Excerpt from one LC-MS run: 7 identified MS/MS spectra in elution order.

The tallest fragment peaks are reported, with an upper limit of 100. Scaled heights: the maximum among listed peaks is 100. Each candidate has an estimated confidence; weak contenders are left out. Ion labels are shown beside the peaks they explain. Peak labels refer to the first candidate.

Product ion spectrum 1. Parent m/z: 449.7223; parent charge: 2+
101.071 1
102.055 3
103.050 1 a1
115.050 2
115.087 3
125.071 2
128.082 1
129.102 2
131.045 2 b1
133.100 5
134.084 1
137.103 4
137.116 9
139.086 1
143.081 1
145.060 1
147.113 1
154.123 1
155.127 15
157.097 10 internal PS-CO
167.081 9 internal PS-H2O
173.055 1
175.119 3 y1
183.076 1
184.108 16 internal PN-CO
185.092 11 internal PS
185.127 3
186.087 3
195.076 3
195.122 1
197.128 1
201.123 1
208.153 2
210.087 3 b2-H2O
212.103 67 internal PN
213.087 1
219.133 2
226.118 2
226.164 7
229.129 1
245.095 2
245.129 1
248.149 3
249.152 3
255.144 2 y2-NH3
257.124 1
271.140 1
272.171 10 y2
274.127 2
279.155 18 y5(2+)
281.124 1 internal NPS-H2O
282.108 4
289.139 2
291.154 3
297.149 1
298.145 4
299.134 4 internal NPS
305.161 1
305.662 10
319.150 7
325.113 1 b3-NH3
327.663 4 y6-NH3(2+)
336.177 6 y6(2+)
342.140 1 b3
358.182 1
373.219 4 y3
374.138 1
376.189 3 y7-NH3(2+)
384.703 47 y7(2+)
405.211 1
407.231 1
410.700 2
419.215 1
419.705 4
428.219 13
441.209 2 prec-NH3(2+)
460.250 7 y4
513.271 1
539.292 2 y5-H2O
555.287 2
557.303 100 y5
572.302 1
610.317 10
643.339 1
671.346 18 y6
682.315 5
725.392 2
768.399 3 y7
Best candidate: [Carbamyl]-SPNPSTPR
Chance of being right: 0.99
Next best: none
Explained intensity: 66%

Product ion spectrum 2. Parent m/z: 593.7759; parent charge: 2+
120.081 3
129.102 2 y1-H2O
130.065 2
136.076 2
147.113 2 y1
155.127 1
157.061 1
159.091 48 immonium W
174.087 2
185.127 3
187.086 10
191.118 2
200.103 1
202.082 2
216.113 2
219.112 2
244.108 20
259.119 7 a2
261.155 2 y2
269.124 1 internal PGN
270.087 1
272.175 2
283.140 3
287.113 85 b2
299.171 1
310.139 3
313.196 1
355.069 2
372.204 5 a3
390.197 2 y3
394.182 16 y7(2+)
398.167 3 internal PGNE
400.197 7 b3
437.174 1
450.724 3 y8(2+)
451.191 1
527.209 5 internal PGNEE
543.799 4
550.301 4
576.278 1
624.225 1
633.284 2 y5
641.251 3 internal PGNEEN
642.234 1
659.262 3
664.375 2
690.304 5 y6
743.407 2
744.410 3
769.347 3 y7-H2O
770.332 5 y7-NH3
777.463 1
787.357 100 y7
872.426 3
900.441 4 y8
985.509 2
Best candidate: [Carbamyl]-GWIPGNEENK
Chance of being right: 0.99
Next best: none
Explained intensity: 76%

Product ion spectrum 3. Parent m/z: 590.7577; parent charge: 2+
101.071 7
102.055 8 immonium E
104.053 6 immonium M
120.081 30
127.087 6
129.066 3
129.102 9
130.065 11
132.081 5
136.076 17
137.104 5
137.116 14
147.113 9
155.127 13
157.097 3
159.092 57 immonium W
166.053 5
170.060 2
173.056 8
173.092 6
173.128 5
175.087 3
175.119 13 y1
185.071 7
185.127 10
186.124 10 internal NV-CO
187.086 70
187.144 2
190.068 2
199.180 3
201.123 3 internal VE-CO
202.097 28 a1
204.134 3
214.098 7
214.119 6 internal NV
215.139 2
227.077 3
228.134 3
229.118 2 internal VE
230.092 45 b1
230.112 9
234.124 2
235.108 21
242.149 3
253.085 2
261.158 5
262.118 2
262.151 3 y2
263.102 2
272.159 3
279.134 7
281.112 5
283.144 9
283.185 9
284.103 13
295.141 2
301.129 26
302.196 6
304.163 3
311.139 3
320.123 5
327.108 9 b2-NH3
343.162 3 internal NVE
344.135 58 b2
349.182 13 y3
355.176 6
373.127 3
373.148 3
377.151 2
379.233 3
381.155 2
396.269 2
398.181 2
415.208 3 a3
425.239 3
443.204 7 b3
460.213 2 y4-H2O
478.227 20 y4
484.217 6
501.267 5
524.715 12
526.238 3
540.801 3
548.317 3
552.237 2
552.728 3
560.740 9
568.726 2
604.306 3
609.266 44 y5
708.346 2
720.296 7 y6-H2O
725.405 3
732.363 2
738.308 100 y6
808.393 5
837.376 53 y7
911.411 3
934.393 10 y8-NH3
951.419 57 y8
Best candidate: [Carbamyl]-WNVEMESSR
Chance of being right: 0.99
Next best: none
Explained intensity: 53%

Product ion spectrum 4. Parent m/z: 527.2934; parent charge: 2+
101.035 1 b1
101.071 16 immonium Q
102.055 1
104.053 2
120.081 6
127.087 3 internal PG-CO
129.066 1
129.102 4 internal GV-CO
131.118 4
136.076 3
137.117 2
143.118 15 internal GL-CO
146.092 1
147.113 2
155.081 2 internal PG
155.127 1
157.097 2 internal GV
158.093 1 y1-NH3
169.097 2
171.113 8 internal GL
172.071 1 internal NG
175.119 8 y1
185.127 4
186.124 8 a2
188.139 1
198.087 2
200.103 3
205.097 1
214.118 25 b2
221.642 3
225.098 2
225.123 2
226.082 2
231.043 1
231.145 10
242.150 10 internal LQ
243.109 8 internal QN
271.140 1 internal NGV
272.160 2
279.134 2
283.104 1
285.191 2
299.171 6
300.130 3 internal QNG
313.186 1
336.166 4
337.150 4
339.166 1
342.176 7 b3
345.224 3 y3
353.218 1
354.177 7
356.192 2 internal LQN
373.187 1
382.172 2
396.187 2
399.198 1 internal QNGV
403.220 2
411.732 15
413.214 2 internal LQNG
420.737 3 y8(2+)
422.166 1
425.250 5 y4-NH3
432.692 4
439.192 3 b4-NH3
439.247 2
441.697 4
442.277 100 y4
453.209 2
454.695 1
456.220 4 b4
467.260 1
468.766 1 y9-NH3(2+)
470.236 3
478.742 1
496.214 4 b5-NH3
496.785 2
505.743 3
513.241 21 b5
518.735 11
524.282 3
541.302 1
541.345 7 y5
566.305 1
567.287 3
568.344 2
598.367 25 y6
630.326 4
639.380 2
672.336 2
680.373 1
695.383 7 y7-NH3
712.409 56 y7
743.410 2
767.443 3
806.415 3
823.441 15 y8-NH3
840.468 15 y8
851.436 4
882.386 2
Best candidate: [Carbamyl]-GLQNGVPGLR
Chance of being right: 0.99
Next best: none
Explained intensity: 69%

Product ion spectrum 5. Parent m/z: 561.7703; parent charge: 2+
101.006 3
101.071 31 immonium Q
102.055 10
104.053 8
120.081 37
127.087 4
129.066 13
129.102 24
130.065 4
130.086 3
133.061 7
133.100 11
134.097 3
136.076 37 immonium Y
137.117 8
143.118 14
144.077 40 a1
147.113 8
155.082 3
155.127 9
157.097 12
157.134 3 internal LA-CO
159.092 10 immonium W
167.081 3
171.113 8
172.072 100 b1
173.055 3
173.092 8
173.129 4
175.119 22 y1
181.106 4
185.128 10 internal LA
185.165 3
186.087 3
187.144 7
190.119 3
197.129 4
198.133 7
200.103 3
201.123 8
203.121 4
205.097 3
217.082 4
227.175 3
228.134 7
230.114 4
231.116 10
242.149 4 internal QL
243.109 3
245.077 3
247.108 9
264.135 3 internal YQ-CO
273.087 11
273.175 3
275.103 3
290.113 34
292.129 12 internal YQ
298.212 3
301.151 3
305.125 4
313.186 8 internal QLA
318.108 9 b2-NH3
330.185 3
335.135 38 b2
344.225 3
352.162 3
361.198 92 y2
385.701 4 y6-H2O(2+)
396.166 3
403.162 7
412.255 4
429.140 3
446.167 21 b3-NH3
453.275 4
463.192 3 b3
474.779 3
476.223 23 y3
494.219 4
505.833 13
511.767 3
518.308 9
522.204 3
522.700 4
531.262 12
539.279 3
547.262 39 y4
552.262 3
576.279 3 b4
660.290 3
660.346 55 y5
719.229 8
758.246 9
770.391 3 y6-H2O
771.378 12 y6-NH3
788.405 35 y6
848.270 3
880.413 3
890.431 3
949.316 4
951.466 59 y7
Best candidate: [Carbamyl]-QYQLADWR
Chance of being right: 0.99
Next best: none
Explained intensity: 59%

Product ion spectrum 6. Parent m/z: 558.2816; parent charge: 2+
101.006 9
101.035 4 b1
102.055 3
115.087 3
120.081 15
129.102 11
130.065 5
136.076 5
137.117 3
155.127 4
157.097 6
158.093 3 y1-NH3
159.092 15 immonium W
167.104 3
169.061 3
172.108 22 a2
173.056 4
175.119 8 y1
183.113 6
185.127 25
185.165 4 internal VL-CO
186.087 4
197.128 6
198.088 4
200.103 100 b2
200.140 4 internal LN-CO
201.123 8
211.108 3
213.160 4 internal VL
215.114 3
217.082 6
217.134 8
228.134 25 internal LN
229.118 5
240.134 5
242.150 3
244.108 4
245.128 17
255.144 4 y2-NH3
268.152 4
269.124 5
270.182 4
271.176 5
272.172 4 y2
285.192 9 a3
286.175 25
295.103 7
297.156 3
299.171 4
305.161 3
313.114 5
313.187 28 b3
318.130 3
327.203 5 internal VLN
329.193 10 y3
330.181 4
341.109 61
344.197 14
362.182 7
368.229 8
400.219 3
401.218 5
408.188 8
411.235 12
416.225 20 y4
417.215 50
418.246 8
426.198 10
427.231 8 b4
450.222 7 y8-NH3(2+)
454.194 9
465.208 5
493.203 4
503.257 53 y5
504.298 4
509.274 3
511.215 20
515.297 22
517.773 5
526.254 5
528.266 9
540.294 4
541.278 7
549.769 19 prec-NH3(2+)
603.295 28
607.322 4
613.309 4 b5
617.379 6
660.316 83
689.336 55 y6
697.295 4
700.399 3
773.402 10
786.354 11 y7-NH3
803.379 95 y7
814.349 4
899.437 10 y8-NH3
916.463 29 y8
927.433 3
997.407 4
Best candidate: [Carbamyl]-GVLNWSSGPR
Chance of being right: 0.99
Next best: none
Explained intensity: 45%

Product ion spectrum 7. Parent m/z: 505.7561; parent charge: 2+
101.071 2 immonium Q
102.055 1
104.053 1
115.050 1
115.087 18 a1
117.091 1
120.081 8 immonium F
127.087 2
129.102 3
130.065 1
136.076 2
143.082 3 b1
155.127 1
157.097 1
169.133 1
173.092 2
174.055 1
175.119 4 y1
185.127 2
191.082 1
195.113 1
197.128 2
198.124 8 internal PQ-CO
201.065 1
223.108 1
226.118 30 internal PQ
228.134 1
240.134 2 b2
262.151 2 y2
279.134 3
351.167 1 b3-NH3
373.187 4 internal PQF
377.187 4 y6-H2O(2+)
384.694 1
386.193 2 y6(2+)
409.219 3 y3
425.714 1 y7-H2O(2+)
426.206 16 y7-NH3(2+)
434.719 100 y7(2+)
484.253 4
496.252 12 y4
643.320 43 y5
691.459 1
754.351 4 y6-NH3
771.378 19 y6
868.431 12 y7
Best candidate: [Carbamyl]-VPQFSFSR
Chance of being right: 0.99
Next best: none
Explained intensity: 88%

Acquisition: This one is from Homo sapiens. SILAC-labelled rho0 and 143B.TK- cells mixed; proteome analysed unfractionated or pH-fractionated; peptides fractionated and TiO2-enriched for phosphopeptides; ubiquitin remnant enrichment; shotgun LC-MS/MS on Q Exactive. Recorded for this sample: material: cells; strain: 143B.TK- and its rho0 derivative (mixed); method: SILAC labelling, Q Exactive; silac mix: rho0 cells versus parental 143B.TK- cells. The peptides come from proteins digested with trypsin. The peptide ions were fragmented by HCD.